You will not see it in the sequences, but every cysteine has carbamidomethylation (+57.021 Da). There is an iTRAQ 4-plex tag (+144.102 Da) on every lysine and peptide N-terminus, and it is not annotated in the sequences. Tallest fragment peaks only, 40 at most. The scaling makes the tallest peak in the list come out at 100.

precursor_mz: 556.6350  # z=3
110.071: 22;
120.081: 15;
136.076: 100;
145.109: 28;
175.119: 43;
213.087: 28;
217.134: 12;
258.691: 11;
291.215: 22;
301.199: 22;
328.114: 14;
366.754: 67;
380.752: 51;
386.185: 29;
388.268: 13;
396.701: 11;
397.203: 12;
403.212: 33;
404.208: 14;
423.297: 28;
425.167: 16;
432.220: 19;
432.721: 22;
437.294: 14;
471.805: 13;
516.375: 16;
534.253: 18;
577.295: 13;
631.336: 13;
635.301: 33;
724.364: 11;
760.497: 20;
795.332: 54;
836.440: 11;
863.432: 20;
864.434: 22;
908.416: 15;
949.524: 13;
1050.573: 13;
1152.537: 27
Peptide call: VKPFICTMPMR (confidence 90%)
Elemental formula: C69[13C]6H126N18[15N]2O16S3 | Calculated mass: 1666.8965 Da | Precursor error: -8.0 ppm | Bonds covered: 7 of 10 | Protein match: Cilia- and flagella-associated protein 20 (Cfap20, Q8BTU1) | Position in protein: 114-124 | Residues whose order the peaks leave open: V1-K2, P3-F4, P9-M10
Fragment ions: y6 = 795.332 | b4^2+ = 380.752 | y1 = 175.119 | y3 = 403.212 | y5 = 635.301 | y3-NH3 = 386.185 | cleaved tag = 145.109 | y9 = 1152.537 | b4 = 760.497 | y4 = 534.253 | b2 = 516.375 | y7 = 908.416 | F immonium = 120.081 | b5^2+ = 437.294 | b2^2+ = 258.691

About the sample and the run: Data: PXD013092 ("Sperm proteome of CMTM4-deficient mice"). The origin of the sample is Mus musculus. Recorded for this sample: material: sperm; itraq mix: Cmtm4 knockout and wild type. Cleaved with trypsin. Spectra were acquired on Q Exactive.